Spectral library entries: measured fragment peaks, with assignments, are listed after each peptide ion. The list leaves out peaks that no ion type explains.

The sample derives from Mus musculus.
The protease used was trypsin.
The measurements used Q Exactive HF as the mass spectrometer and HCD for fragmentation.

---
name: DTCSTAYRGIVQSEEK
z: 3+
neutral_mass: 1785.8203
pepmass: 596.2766
mz_array: [102.055, 129.102, 130.086, 136.076, 147.113, 189.087, 199.071, 217.082, 258.145, 276.156, 302.080, 492.230, 604.815, 640.334, 690.858, 719.360, 734.376, 777.374, 785.880, 1295.600]
intensity_array: [13, 42, 28, 10, 50, 87, 41, 46, 25, 27, 18, 17, 11, 26, 27, 12, 47, 11, 100, 10]
label: ["imm. E", "y1-H2O", "y1-NH3", "imm. Y", "y1", "a2", "b2-H2O", "b2", "y2-H2O", "y2", "b3-H2O", "y4", "y10^2", "y11^2", "y12^2", "y6", "y13^2", "y14-NH3^2", "y14^2", "b12"]
Estimated probability: 90%